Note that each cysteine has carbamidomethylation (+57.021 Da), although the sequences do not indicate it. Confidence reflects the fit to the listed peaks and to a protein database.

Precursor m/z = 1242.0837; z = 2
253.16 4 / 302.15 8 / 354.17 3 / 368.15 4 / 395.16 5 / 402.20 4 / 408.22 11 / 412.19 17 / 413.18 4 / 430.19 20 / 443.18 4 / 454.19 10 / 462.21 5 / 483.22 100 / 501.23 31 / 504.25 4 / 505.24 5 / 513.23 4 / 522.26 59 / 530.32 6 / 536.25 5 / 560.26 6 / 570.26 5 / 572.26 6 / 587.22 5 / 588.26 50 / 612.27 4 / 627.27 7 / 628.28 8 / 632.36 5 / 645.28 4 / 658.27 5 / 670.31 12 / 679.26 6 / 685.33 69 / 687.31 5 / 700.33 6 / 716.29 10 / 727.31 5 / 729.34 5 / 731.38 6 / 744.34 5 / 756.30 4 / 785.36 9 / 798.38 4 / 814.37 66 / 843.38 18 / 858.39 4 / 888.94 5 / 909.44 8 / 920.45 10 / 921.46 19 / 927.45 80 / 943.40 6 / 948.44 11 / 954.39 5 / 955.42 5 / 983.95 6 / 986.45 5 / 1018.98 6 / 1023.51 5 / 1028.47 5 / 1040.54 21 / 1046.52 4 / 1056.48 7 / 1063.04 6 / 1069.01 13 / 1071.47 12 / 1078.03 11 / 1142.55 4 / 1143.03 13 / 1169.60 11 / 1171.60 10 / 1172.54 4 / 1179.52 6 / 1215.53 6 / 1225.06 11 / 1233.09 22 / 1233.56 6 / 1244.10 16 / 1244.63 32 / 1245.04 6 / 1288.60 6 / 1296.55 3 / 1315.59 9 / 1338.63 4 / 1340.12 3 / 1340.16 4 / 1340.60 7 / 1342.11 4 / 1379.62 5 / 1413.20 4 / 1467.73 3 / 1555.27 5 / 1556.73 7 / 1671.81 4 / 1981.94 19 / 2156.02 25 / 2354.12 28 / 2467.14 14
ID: [+42.0106]-SAQTASGPTEDQVEILEYNFNK, 0.99
Mods: acetylation on the N-terminus
Formula: C107H163N27O41
Error: +1.2 ppm
Intensity explained: 59%
Source protein: Homeodomain-only protein (Hopx, Q8R1H0)
Location: 2-23
Protein's organism: Mus musculus
Measured neutral mass: 2482.153 Da
Assigned peaks: 483.22 b5-H2O+, 927.45 y7+, 685.33 y5+, 814.37 y6+, 522.26 y4+, 588.26 b6+, 501.23 b5+, 2354.12 y21+, 1233.09 parent-H2O++, 1040.54 y8+, 430.19 b4+, 843.38 b9+, 412.19 b4-H2O+, 1069.01 y19-H2O++, 408.22 y3+, 948.44 y16++, 1078.03 y19++, 1169.60 y9+, 909.44 y7-H2O+, 627.27 b7-H2O+, 1556.73 b15+, 1215.53 b12+, 1018.98 y18-NH3++, 560.26 a6+, 1233.56 parent-NH3++, 1023.51 y8-NH3+, 570.26 b6-H2O+, 505.24 y4-NH3+, 955.42 b10-NH3+, 645.28 b7+, 1296.55 b13-H2O+

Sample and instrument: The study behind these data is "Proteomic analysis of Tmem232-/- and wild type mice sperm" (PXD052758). Sample origin: Mus musculus. Experimental condition: material: sperm from caudal epididymis; time: 8 weeks old; multiplexed genotypes: Tmem232 knockout and wild type. Peptides were generated by digestion with trypsin. Data were collected on timsTOF Pro. Peaks come from MaxQuant's processed lists, in which most multiply charged fragments are given as 1+.